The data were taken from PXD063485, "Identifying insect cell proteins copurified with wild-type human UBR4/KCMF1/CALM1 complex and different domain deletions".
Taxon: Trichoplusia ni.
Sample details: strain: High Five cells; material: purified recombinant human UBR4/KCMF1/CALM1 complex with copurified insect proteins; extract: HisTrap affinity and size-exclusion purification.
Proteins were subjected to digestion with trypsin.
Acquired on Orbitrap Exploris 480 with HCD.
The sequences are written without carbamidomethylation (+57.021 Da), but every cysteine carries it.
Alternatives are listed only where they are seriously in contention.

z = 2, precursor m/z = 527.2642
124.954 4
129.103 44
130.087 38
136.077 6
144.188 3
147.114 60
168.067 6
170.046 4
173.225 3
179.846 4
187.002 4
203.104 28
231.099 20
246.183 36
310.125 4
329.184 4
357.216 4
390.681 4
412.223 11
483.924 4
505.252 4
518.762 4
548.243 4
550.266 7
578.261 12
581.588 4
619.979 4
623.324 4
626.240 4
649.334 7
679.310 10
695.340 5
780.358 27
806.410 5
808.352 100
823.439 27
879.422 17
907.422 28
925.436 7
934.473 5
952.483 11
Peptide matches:
1) TEYREEVK - 99%
Modifications: none
Elemental formula: C45H72N12O17
Error: +0.0 ppm
Bond coverage: 6 of 7
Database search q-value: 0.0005
Protein: Talin-1 isoform X1 (LOC113499982, A0A7E5W6Y1)
Protein positions: 3392-3399
Protein's organism: Trichoplusia ni
Stretches of unproven order: Y3-R4
Peaks accounted for:
mz,ion
808.352,b6
147.114,y1
129.103,y1-H2O
130.087,y1-NH3
246.183,y2
203.104,a2
907.422,b7
823.439,y6
780.358,a6
231.099,b2
879.422,a7
578.261,int. EYRE
412.223,y6^2
952.483,y7
679.310,b5
550.266,b4
136.077,immonium Y
806.410,y6-NH3
934.473,y7-H2O
357.216,y3-H2O